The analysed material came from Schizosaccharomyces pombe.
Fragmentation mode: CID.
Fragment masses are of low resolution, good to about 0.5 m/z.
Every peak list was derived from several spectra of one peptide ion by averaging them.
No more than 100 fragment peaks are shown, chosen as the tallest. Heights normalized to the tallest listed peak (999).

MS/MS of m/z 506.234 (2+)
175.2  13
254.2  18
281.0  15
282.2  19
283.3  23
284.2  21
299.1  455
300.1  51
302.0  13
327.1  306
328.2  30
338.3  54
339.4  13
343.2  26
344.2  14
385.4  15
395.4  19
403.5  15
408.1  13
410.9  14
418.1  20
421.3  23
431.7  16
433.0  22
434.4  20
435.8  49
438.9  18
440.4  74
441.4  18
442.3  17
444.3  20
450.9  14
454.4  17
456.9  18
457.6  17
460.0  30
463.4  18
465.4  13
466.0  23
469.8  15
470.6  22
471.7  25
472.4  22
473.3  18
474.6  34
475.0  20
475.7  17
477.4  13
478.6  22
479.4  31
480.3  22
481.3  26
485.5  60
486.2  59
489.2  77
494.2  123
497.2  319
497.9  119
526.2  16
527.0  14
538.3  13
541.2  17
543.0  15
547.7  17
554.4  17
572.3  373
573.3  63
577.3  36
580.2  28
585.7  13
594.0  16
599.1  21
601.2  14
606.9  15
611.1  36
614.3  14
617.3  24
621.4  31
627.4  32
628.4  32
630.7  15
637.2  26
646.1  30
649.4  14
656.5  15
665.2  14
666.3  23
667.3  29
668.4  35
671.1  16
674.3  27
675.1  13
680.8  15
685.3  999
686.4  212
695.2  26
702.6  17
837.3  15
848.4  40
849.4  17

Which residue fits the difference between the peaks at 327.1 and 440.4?
The spacing comes out at 113.3. That corresponds to leucine or isoleucine (L/I), residue mass 113.1.

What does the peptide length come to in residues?
Its length is 7 residues.

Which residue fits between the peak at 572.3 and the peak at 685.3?
The interval measures 113.0 and matches leucine or isoleucine (L/I), residue mass 113.1.

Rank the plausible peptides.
{"YYLSM[+15.9949]YR": 0.99}

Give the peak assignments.
299.1 -> a2 | 327.1 -> b2 | 338.3 -> y2 | 440.4 -> b3 | 441.4 -> b3 13C | 497.2 -> precursor-H2O++ | 572.3 -> y4 | 573.3 -> y4 13C | 667.3 -> y5-H2O | 668.4 -> y5-NH3 | 674.3 -> b5 | 685.3 -> y5 | 686.4 -> y5 13C | 848.4 -> y6 | 849.4 -> y6 13C